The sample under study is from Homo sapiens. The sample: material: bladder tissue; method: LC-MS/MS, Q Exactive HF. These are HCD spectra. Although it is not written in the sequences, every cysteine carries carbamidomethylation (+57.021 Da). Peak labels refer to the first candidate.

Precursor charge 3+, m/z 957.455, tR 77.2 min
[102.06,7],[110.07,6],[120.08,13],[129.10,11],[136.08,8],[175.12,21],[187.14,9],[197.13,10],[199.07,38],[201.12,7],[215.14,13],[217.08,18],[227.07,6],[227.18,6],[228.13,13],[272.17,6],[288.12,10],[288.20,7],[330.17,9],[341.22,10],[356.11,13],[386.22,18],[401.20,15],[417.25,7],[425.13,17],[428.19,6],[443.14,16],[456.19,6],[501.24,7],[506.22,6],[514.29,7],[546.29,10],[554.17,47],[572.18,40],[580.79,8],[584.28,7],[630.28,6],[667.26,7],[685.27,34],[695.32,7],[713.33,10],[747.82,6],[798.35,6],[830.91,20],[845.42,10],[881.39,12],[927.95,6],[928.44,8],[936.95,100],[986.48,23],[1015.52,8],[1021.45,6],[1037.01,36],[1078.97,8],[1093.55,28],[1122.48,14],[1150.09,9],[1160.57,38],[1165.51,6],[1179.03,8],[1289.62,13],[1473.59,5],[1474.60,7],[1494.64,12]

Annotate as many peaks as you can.
mz,ion
102.06,Imm-E
120.08,Imm-F
175.12,y1
187.14,int LT-CO
197.13,int VP
199.07,a2
201.12,int TV
215.14,int LT
217.08,int ES
227.07,b2
227.18,int LL
272.17,y2
330.17,int SEL
356.11,b3
386.22,y3
425.13,b4-H2O
443.14,b4
456.19,int PDGW
501.24,y4
554.17,b5-H2O
572.18,b5
580.79,y10++
584.28,int PDGWK
630.28,y5
667.26,b6-H2O
685.27,b6
713.33,int PDGWKE
798.35,b7
830.91,y14++
845.42,y7
881.39,b8-H2O
927.95,y16-H2O++
928.44,y16-NH3++
936.95,y16++
986.48,y17++
1037.01,y18++
1093.55,y19++
1150.09,y20++
1160.57,y10
1289.62,y11

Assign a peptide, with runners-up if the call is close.
[Gln->pyro-Glu]-QDESELLTVPDGWKEPAFSKEDNPR (very strong)